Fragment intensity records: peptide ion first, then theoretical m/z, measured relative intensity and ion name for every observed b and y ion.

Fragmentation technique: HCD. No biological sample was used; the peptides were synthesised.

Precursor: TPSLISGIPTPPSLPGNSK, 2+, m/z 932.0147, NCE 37
147.11 1 = y1
199.11 18 = b2
234.14 2 = y2
286.14 16 = b3
348.19 4 = y3
399.22 21 = b4
405.21 5 = y4
448.75 3 = y9^2
502.26 88 = y5
512.31 8 = b5
599.34 2 = b6
615.35 10 = y6
656.36 8 = b7
702.38 4 = y7
769.45 4 = b8
799.43 11 = y8
896.48 100 = y9
997.53 3 = y10
1094.58 24 = y11
1207.67 2 = y12
1264.69 2 = y13
1351.72 4 = y14
1464.81 1 = y15

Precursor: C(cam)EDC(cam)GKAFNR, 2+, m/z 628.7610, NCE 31
175.12 33 = y1
289.16 14 = y2
290.08 47 = b2
405.11 62 = b3
426.71 34 = y7^2
436.23 38 = y3
484.22 44 = y8^2
507.27 73 = y4
635.36 13 = y5
692.38 53 = y6
750.25 8 = b6
821.29 8 = b7
852.41 80 = y7
967.44 100 = y8

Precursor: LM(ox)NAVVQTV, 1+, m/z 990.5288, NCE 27
261.13 9 = b2
347.19 11 = y3
446.21 54 = b4
545.28 100 = b5
644.34 67 = b6
772.40 37 = b7
873.45 18 = b8

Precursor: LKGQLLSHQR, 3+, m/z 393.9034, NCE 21
175.12 2 = y1
220.62 3 = y3^2
242.19 6 = b2
264.14 3 = y4^2
270.68 1 = b5^2
303.18 4 = y2
320.68 3 = y5^2
327.22 1 = b6^2
370.74 1 = b7^2
377.22 5 = y6^2
427.27 2 = b4
440.24 7 = y3
441.25 2 = y7^2
469.76 100 = y8^2
503.30 1 = b9^2
527.27 22 = y4
533.81 40 = y9^2
540.35 8 = b5
640.35 8 = y5
653.43 1 = b6
740.47 1 = b7
753.44 5 = y6
938.52 1 = y8

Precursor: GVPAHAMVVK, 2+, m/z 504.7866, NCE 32
147.11 19 = y1
157.10 11 = b2
246.18 5 = y2
254.15 2 = b3
342.70 27 = y6^2
378.22 10 = y7^2
426.74 100 = y8^2
476.29 6 = y4
547.33 10 = y5
684.39 22 = y6
755.42 16 = y7
763.39 2 = b8
852.48 28 = y8

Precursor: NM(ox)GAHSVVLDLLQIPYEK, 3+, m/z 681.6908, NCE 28
147.11 5 = y1
262.09 5 = b2
268.64 3 = y4^2
276.16 6 = y2
357.16 7 = b7^2
389.21 1 = y6^2
406.69 11 = b8^2
439.22 7 = y3
445.75 4 = y7^2
463.23 6 = b9^2
502.29 1 = y8^2
520.75 73 = b10^2
527.20 1 = b5
536.27 100 = y4
577.29 26 = b11^2
614.24 3 = b6
633.83 9 = b12^2
649.36 38 = y5
697.86 6 = b13^2
713.30 15 = b7
754.40 2 = b14^2
777.41 48 = y6
812.37 30 = b8
890.50 35 = y7
891.49 17 = y16^2
925.46 7 = b9
1003.58 6 = y8
1040.48 48 = b10
1118.61 12 = y9
1153.57 22 = b11
1231.69 5 = y10
1266.65 5 = b12

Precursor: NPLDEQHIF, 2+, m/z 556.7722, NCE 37
166.09 100 = y1
212.10 18 = b2
279.17 9 = y2
325.19 14 = b3
416.23 25 = y3
673.33 6 = y5
697.32 7 = b6
788.36 30 = y6
901.44 24 = y7

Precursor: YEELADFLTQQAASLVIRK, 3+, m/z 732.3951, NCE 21
147.11 2 = y1
293.11 69 = b2
422.16 28 = b3
535.24 18 = b4
557.34 2 = y10^2
606.28 8 = b5
607.86 8 = y11^2
664.41 9 = y12^2
721.30 4 = b6
737.94 15 = y13^2
795.45 40 = y14^2
830.97 69 = y15^2
887.51 36 = y16^2
952.04 100 = y17^2
1016.56 11 = y18^2

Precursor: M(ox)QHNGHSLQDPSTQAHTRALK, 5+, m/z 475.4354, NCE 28
147.11 7 = y1
276.10 3 = b2
350.49 5 = b9^3
361.15 5 = b6^2
363.22 8 = y6^2
388.83 14 = b10^3
398.74 13 = y7^2
403.89 26 = y11^3
404.66 14 = b7^2
461.20 16 = b8^2
462.77 20 = y8^2
513.30 52 = y9^2
525.23 19 = b9^2
550.24 4 = b15^3
556.81 32 = y10^2
582.75 100 = b10^2
588.38 5 = y5
597.32 30 = y16^3
605.34 52 = y11^2
631.27 4 = b11^2
662.85 3 = y12^2
725.44 5 = y6
796.48 5 = y7
921.40 3 = b8

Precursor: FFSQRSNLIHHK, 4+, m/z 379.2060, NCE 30
147.11 34 = y1
284.17 86 = y2
295.14 9 = b2
407.23 24 = y10^3
421.23 75 = y3
456.25 4 = y11^3
502.79 14 = y8^2
534.31 23 = y4
547.29 5 = b9^2
566.82 30 = y9^2
610.34 100 = y10^2
647.40 4 = y5
867.41 9 = b7

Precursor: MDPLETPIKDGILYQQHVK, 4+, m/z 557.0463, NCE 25
147.11 5 = y1
247.07 25 = b2
401.71 3 = y6^2
458.26 2 = y7^2
511.30 3 = y4
543.31 2 = y9^2
547.31 5 = y14^3
600.82 2 = y10^2
628.02 9 = y16^3
639.36 5 = y5
660.37 100 = y17^3
698.71 18 = y18^3
712.38 2 = b13^2
769.94 13 = y13^2
802.42 10 = y6
820.46 8 = y14^2
884.98 12 = y15^2
941.53 6 = y16^2

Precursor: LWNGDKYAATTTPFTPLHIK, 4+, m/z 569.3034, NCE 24
147.11 12 = y1
260.20 11 = y2
300.17 51 = b2
304.20 30 = y5^2
354.72 8 = y6^2
397.26 5 = y3
414.21 5 = b3
474.73 3 = b8^2
476.78 85 = y8^2
510.25 6 = b9^2
510.34 4 = y4
527.31 10 = y9^2
563.65 9 = y15^3
607.39 100 = y5
611.30 4 = b11^2
621.00 4 = y17^3
628.36 2 = y11^2
659.01 9 = y18^3
661.82 7 = b12^2
663.87 9 = y12^2
672.34 3 = b18^3
708.44 44 = y6
710.03 4 = b19^3
714.36 3 = b6
721.04 6 = y19^3
855.51 14 = y7
877.42 4 = b7
948.46 6 = b8
952.56 60 = y8
1019.49 6 = b9
1053.61 5 = y9
1120.54 4 = b10
1322.64 6 = b12